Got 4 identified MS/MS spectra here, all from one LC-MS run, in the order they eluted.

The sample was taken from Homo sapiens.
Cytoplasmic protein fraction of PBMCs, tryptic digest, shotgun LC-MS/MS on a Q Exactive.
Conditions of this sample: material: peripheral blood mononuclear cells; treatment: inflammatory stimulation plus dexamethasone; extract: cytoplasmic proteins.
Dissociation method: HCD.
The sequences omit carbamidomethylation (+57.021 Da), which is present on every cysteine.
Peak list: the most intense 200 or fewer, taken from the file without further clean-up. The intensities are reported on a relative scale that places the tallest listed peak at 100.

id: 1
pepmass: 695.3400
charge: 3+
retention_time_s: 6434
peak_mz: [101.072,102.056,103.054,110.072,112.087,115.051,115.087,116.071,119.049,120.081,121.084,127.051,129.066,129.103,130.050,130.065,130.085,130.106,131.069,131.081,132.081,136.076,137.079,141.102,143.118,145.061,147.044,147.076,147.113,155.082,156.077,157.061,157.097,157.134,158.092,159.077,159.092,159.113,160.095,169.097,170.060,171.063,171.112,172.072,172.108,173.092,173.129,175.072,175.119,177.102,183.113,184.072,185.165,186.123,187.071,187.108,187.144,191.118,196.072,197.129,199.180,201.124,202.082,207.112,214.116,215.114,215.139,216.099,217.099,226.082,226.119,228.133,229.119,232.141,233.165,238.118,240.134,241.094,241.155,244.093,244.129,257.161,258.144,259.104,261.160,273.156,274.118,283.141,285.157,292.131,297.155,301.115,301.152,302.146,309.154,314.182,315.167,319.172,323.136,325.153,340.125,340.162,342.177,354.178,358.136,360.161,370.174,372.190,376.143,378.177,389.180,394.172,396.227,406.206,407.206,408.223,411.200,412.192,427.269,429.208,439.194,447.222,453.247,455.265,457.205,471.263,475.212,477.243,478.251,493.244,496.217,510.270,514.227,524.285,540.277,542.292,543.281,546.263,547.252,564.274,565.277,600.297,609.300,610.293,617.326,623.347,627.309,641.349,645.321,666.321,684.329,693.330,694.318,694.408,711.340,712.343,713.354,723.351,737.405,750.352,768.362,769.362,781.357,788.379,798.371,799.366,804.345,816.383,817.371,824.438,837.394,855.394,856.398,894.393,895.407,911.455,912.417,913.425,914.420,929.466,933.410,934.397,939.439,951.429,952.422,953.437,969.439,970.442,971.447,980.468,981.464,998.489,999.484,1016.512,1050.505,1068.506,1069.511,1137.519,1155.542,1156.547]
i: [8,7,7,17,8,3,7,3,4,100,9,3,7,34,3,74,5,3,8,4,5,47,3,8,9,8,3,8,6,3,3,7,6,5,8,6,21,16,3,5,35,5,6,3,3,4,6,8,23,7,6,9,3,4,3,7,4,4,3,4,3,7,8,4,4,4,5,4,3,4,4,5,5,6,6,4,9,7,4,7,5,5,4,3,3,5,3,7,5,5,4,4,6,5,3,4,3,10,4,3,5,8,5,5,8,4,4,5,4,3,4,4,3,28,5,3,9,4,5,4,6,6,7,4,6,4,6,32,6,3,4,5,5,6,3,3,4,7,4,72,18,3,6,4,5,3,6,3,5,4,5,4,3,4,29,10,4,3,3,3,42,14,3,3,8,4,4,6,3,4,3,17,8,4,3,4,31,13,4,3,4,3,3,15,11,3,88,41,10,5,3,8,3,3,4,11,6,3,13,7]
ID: SSSGGVGLGGGLSVGGSGFSASSGR
Estimated confidence: confident
Modified residues: none | Bond coverage: 18 of 24 | Taxon: Homo sapiens | Precursor neutral mass: 2082.998 Da | Order taken from the database: S3-G5, G7-L8
Identified fragments: 112.087 imm(R-NH3), 115.051 int GG, 120.081 imm(F), 121.084 imm(F) isotope, 127.051 int SG-H2O, 129.103 int GV-CO, 131.081 int SA-CO, 143.118 int GL-CO, 145.061 int SG, 147.076 a2, 157.061 b2-H2O, 157.097 int GV, 158.092 y1-NH3, 159.077 int SA, 159.113 int SV-CO, 169.097 int SV-H2O, 171.112 int GL, 172.072 int GGG, 173.129 int LS-CO, 175.072 b2, 175.119 y1, 183.113 int LS-H2O, 184.072 int SGG-H2O, 187.108 int SV, 201.124 int LS, 202.082 int SGG, 215.114 y2-NH3, 226.119 int SVG-H2O, 228.133 int GLG, 232.141 y2, 240.134 int GLS-H2O, 244.093 b3-H2O, 244.129 int SVG, 258.144 int GLS, 259.104 int GGSG, 274.118 int SGF-H2O, 285.157 int GLGG, 292.131 int SGF, 301.115 b4-H2O, 301.152 int SGGV, 302.146 y3-NH3, 315.167 int GGLS, 319.172 y3, 358.136 b5-H2O, 376.143 b5, 389.180 y4-NH3, 406.206 y4, 407.206 y4 isotope, 447.222 a6, 457.205 b6-H2O, 475.212 b6, 477.243 y5, 478.251 y5 isotope, 514.227 b7-H2O, 546.263 y6-H2O, 547.252 y6-NH3, 564.274 y6, 565.277 y6 isotope, 617.326 a8, 627.309 b8-H2O, 645.321 b8, 684.329 b9-H2O, 693.330 y7-H2O, 711.340 y7, 712.343 y7 isotope, 750.352 y8-H2O, 768.362 y8, 769.362 y8 isotope, 798.371 b11-H2O, 816.383 b11, 855.394 y9, 856.398 y9 isotope, 911.455 b12-H2O, 912.417 y10, 913.425 y10 isotope, 929.466 b12, 951.429 y11-H2O, 969.439 y11, 970.442 y11 isotope, 971.447 y11 2nd isotope, 998.489 b13-H2O, 999.484 b13-H2O isotope, 1050.505 y12-H2O, 1068.506 y12, 1069.511 y12 isotope, 1137.519 y13-H2O, 1155.542 y13, 1156.547 y13 isotope

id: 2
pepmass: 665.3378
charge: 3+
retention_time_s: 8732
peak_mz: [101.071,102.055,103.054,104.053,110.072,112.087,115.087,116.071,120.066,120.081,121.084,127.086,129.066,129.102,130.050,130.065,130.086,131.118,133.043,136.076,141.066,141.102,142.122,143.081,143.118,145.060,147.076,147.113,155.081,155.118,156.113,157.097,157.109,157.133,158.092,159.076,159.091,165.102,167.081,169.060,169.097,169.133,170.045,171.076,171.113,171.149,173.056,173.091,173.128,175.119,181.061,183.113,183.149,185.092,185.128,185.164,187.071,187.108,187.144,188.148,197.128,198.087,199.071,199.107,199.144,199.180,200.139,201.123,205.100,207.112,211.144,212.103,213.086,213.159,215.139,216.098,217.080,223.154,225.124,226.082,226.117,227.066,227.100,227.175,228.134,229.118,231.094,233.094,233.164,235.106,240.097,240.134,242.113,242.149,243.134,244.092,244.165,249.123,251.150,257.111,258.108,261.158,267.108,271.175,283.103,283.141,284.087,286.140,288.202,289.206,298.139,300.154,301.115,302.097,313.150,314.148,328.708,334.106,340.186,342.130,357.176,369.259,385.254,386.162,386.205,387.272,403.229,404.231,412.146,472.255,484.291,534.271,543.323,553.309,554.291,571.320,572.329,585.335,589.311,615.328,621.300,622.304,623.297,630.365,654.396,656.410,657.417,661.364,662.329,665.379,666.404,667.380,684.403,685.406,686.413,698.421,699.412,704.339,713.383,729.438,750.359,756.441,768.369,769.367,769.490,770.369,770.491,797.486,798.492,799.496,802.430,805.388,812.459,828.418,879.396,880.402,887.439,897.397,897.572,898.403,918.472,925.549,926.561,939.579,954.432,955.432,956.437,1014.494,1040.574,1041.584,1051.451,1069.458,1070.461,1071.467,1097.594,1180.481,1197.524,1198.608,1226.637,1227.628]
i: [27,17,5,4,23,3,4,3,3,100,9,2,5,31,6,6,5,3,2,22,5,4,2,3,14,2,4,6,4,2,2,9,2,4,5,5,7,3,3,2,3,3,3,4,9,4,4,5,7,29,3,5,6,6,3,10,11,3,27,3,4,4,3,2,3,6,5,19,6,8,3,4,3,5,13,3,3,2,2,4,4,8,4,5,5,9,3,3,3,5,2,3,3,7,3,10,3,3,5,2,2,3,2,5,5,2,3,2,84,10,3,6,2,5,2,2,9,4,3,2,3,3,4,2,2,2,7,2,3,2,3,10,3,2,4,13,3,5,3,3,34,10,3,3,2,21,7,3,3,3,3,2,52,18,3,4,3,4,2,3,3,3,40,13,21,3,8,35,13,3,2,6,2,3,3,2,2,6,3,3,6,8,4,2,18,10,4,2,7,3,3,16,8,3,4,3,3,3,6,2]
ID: VIRDSLLQDGEFSMDLR
Estimated confidence: confident
Modified residues: none | Bond coverage: 15 of 16 | Taxon: Homo sapiens | Precursor neutral mass: 1992.992 Da | Order taken from the database: V1-I2
Identified fragments: 101.071 imm(Q), 102.055 imm(E), 104.053 imm(M), 112.087 imm(R-NH3), 120.081 imm(F), 121.084 imm(F) isotope, 145.060 int DG-CO, 157.109 y1-H2O, 158.092 y1-NH3, 159.076 int GE-CO, 169.060 int GE-H2O, 173.056 int DG, 173.128 int SL-CO, 175.119 y1, 183.113 int SL-H2O, 185.164 a2, 187.071 int GE, 199.180 int LL-CO, 201.123 int SL, 207.112 int FS-CO, 213.159 b2, 216.098 int QD-CO, 227.175 int LL, 229.118 int DL, 235.106 int FS, 242.149 int LQ, 244.092 int QD, 271.175 y2-NH3, 284.087 int DGE-H2O, 288.202 y2, 289.206 y2 isotope, 301.115 int QDG, 302.097 int DGE, 334.106 int SMD, 357.176 int LQD, 369.259 b3, 386.205 y3-NH3, 403.229 y3, 404.231 y3 isotope, 484.291 b4, 534.271 y4, 543.323 a5, 553.309 b5-H2O, 554.291 b5-NH3, 571.320 b5, 572.329 b5 isotope, 621.300 y5, 622.304 y5 isotope, 656.410 a6, 657.417 a6 isotope, 667.380 b6-NH3, 684.403 b6, 685.406 b6 isotope, 686.413 b6 2nd isotope, 750.359 y6-H2O, 768.369 y6, 769.367 y6 isotope, 769.490 a7, 770.369 y6 2nd isotope, 770.491 a7 isotope, 797.486 b7, 798.492 b7 isotope, 799.496 b7 2nd isotope, 879.396 y7-H2O, 880.402 y7-H2O isotope, 925.549 b8, 954.432 y8, 955.432 y8 isotope, 956.437 y8 2nd isotope, 1040.574 b9, 1041.584 b9 isotope, 1051.451 y9-H2O, 1069.458 y9, 1070.461 y9 isotope, 1071.467 y9 2nd isotope, 1097.594 b10, 1180.481 y10-NH3, 1197.524 y10, 1226.637 b11

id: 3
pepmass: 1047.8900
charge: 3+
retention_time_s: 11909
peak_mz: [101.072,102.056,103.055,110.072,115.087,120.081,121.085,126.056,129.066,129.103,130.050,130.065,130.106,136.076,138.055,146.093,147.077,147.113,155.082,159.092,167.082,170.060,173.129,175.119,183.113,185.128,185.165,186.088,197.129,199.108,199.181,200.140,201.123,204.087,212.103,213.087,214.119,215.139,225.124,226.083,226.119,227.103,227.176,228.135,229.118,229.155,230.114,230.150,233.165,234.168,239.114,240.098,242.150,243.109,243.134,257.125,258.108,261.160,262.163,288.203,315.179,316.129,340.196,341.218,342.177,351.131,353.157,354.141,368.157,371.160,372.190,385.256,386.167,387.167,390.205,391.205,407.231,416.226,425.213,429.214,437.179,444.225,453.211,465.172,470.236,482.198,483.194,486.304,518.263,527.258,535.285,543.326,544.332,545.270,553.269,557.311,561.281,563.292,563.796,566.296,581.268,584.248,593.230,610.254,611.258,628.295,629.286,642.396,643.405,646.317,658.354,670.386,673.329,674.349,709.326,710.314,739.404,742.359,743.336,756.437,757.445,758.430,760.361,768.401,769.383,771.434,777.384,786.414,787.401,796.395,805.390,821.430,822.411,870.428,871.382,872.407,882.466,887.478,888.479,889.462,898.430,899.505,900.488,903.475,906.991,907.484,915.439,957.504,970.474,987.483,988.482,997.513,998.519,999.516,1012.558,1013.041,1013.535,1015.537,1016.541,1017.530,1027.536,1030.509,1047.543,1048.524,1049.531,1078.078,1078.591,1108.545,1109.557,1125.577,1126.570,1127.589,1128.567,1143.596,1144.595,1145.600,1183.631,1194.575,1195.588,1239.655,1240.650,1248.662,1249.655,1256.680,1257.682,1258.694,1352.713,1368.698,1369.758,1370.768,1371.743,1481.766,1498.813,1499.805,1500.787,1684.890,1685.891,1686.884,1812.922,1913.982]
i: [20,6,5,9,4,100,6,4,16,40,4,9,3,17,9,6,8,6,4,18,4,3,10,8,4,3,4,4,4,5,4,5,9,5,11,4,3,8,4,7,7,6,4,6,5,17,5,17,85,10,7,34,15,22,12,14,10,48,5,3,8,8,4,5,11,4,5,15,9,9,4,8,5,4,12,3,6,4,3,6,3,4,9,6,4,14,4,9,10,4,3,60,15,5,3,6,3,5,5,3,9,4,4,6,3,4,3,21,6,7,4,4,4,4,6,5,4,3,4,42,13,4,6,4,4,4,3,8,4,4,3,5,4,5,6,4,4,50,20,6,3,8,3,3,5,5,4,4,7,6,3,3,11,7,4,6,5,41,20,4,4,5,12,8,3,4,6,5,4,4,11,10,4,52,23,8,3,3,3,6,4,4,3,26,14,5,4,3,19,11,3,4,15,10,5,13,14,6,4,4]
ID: FLEQQNQVLQTKWELLQQMNVGTRPI
Estimated confidence: confident
Modified residues: none | Bond coverage: 20 of 25 | Taxon: Homo sapiens | Precursor neutral mass: 3140.648 Da | Order taken from the database: F1-L2, Q7-V8, L9-T11, P25-I26
Identified fragments: 101.072 imm(Q), 102.056 imm(E), 120.081 imm(F), 121.085 imm(F) isotope, 159.092 imm(W), 199.181 int LL-CO, 200.140 int QV-CO, 212.103 int QT-H2O, 214.119 int NV, 215.139 int LE-CO, 225.124 int LE-H2O, 227.176 int LL, 228.135 int QV, 229.155 y2, 230.114 int QT, 230.150 int TK, 233.165 a2, 234.168 a2 isotope, 240.098 int EQ-H2O, 242.150 int LQ, 243.109 int QN, 243.134 int LE, 257.125 int QQ, 258.108 int EQ, 261.160 b2, 262.163 b2 isotope, 315.179 int GTR, 316.129 int WE, 341.218 int QVL, 342.177 int NQV, 368.157 int EQQ-H2O, 372.190 b3-H2O, 385.256 y3, 386.167 int EQQ, 390.205 b3, 391.205 b3 isotope, 429.214 int WEL, 444.225 int KWE, 470.236 int QNQV, 486.304 y4, 518.263 b4, 543.326 y5, 544.332 y5 isotope, 545.270 int TKWE, 557.311 int KWEL, 563.292 y10-H2O++, 563.796 y10-H2O++ isotope, 642.396 y6, 643.405 y6 isotope, 646.317 b5, 739.404 y7-NH3, 742.359 b6-H2O, 743.336 b6-NH3, 756.437 y7, 757.445 y7 isotope, 760.361 b6, 887.478 y8, 888.479 y8 isotope, 906.991 y15++, 970.474 b8-NH3, 987.483 b8, 988.482 b8 isotope, 998.519 y9-NH3, 999.516 y9-NH3 isotope, 1013.041 y17-NH3++, 1013.535 y17-NH3++ isotope, 1015.537 y9, 1016.541 y9 isotope, 1125.577 y10-H2O, 1126.570 y10-NH3, 1143.596 y10, 1144.595 y10 isotope, 1145.600 y10 2nd isotope, 1239.655 y11-NH3, 1240.650 y11-NH3 isotope, 1256.680 y11, 1257.682 y11 isotope, 1258.694 y11 2nd isotope, 1369.758 y12, 1370.768 y12 isotope, 1481.766 y13-NH3, 1498.813 y13, 1499.805 y13 isotope, 1684.890 y14, 1685.891 y14 isotope, 1686.884 y14 2nd isotope

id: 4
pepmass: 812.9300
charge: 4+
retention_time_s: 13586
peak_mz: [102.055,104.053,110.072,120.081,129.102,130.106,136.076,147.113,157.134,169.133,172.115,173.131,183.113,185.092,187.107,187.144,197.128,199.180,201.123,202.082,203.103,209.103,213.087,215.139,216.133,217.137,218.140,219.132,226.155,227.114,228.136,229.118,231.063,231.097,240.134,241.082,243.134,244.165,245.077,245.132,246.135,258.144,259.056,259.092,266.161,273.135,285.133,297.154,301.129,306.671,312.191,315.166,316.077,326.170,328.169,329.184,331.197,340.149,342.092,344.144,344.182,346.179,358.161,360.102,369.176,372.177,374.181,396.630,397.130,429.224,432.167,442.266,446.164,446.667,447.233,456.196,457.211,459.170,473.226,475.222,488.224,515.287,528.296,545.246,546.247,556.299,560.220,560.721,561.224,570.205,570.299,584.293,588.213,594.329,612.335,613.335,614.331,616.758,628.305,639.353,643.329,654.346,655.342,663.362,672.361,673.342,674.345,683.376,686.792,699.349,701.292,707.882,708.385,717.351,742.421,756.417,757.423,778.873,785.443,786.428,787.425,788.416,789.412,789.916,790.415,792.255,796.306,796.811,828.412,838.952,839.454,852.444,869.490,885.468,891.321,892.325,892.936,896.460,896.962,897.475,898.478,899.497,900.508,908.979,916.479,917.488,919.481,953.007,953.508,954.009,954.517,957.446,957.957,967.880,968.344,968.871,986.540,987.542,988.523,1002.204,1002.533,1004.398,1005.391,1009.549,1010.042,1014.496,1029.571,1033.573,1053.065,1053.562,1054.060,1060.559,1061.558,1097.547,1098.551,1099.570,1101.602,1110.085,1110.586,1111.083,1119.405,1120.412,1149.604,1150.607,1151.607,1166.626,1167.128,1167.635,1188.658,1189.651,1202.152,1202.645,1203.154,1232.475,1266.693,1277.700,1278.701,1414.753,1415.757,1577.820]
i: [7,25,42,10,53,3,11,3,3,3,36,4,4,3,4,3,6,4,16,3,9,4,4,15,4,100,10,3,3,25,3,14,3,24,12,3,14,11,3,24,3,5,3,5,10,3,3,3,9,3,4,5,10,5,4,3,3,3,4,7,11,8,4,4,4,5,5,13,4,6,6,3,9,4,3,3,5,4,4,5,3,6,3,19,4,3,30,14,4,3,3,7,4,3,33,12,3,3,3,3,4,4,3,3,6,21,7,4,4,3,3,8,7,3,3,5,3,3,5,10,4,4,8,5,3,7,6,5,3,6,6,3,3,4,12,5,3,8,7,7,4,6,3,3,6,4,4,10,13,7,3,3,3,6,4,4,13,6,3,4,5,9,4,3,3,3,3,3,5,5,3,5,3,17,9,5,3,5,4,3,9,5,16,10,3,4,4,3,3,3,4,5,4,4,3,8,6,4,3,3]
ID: MLTELEKALNSIIDVYHKYSLIKGNFHA as its M+1 isotope
Estimated confidence: fairly confident
Modified residues: none | Bond coverage: 23 of 27 | Taxon: Homo sapiens | Precursor neutral mass: 3247.691 Da (M+1 peak) | Order taken from the database: M1-L2, L5-E6, S20-L21, H27-A28
Identified fragments: 102.055 imm(E), 104.053 imm(M), 110.072 imm(H), 120.081 imm(F), 136.076 imm(Y), 183.113 int SI-H2O, 187.144 int LT-CO, 197.128 int LT-H2O, 201.123 int SI, 202.082 int NS, 203.103 int TE-CO, 209.103 y2-H2O, 213.087 int TE-H2O, 215.139 int LT, 217.137 a2, 218.140 a2 isotope, 227.114 y2, 228.136 int LN, 229.118 int ID, 231.097 int TE, 240.134 int EK-H2O, 243.134 int EL, 245.132 b2, 246.135 b2 isotope, 258.144 int EK, 266.161 int HK, 273.135 int YH-CO, 285.133 int FH, 297.154 int LNS-H2O, 301.129 int YH, 315.166 int LNS, 326.170 int LTE-H2O, 328.169 b3-H2O, 329.184 int EKA, 344.182 int LTE, 346.179 b3, 372.177 int ELE, 374.181 y3, 429.224 int YHK, 442.266 int LEKA, 447.233 int KGNF, 456.196 int GNFH, 457.211 b4-H2O, 473.226 int TELE, 475.222 b4, 488.224 y4, 515.287 b9++, 528.296 int VYHK, 545.246 y5, 546.247 y5 isotope, 570.299 b5-H2O, 639.353 y11++, 663.362 b12-H2O++, 672.361 b12++, 673.342 y6, 674.345 y6 isotope, 707.882 y12++, 708.385 y12++ isotope, 717.351 b6, 786.428 y7, 787.425 y7 isotope, 789.412 y13++, 789.916 y13++ isotope, 790.415 y13++ 2nd isotope, 828.412 b7-NH3, 838.952 y14++, 839.454 y14++ isotope, 896.460 y15++, 896.962 y15++ isotope, 908.979 b16-NH3++, 916.479 b8, 917.488 b8 isotope, 953.007 y16++, 953.508 y16++ isotope, 954.009 y16++ 2nd isotope, 954.517 y16++ 3rd isotope, 986.540 y9, 987.542 y9 isotope, 1009.549 y17++, 1010.042 y17++ isotope, 1029.571 b9, 1053.065 y18++, 1053.562 y18++ isotope, 1054.060 y18++ 2nd isotope, 1110.085 y19++, 1110.586 y19++ isotope, 1111.083 y19++ 2nd isotope, 1149.604 y10, 1150.607 y10 isotope, 1151.607 y10 2nd isotope, 1166.626 y20++, 1167.128 y20++ isotope, 1167.635 y20++ 2nd isotope, 1202.152 y21++, 1202.645 y21++ isotope, 1203.154 y21++ 2nd isotope, 1277.700 y11, 1278.701 y11 isotope, 1414.753 y12, 1415.757 y12 isotope, 1577.820 y13